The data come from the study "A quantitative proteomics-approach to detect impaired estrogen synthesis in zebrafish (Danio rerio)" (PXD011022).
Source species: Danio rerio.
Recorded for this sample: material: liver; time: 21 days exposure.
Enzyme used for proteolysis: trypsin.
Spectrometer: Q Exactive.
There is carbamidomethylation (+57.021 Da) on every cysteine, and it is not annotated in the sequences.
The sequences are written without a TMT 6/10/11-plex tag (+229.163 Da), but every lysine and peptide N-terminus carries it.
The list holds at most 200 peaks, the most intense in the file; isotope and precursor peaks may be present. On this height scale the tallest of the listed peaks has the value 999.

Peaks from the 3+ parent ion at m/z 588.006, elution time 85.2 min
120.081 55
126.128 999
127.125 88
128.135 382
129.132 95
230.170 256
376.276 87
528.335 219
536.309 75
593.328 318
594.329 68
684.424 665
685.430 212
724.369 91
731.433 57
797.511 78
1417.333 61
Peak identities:
376.276	y1 +K
536.309	y2 +C
593.328	y3 +G
724.369	y4 +M
528.335	b4
684.424	b6 +VG
797.511	b7 +L
230.170	tag ion
126.128	reporter
127.125	reporter
128.135	reporter
129.132	reporter
594.329	y3 13C
685.430	b6 13C
ID: GLGAVGLAAVMGCK
Assignment confidence: confident
Molecular formula: C71[13C]8H138N18[15N]2O20S2
Intensity explained: 95%
Neutral mass: 1760.996 Da